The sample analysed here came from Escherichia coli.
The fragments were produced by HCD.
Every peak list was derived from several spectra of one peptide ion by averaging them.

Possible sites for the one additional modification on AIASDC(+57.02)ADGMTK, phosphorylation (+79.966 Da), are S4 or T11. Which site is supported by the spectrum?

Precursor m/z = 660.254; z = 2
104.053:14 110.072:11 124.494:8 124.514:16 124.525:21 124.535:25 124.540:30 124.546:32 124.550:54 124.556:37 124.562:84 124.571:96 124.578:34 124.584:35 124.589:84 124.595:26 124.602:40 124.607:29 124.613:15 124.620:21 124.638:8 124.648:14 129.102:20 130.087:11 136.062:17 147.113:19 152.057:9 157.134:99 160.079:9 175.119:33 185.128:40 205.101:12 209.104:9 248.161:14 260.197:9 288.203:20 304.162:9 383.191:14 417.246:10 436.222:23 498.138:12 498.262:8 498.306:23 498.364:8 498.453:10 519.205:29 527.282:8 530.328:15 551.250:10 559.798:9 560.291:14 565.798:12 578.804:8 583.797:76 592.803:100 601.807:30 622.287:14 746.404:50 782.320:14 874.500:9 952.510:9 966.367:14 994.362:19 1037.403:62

Placement on S4 fits y2 at 248.161, y4 at 436.222 and y6 at 622.287; placement on T11 does not. Site: S4. Peptide: AIAS(+79.97)DC(+57.02)ADGMTK.

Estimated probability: 0.99
Interpreted peaks: 147.11 [y1], 248.16 [y2], 436.22 [y4], 551.25 [y5], 622.29 [y6], 782.32 [y7], 185.13 [b2], 129.10 [y1-18], 130.09 [y1-17], 966.37 [y9-98], 1037.40 [y10-98], 519.21 [y10-98(2+)], 157.13 [a2], 104.05 [M immonium]